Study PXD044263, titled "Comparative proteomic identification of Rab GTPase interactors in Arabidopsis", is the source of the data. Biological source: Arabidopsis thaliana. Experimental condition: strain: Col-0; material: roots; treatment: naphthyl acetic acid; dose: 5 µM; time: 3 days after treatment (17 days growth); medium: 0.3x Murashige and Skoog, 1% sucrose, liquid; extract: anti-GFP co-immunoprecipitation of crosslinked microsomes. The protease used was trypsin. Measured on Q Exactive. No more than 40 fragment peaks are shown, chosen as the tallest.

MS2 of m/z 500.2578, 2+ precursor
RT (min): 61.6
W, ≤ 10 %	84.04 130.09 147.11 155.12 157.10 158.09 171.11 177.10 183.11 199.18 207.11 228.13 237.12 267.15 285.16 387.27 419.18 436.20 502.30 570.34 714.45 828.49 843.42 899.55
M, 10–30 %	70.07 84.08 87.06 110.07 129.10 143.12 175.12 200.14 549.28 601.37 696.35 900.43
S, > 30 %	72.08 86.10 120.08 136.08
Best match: VGFFLC[+57.0215]TR
Chance of being right: 99%
Monoisotopic mass: 998.5008 Da; Precursor error: +0.3 ppm; Explained intensity: 61%; Cleavages seen: 6 of 7; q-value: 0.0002; Precursor neutral mass: 998.501 Da; Stretches of unproven order: C6-T7
Assigned peaks: 72.08 = Imm-V; 86.10 = Imm-L/I; 120.08 = Imm-F; 129.10 = a2; 157.10 = b2; 158.09 = y1-NH3; 175.12 = y1; 419.18 = y3-NH3; 436.20 = y3; 549.28 = y4; 696.35 = y5; 843.42 = y6; 900.43 = y7
Looks chimeric with: VANIVDVLR (2+, m/z 499.80): 171.11 = b2; 285.16 = b3; 387.27 = y3; 502.30 = y4; 601.37 = y5; 714.45 = y6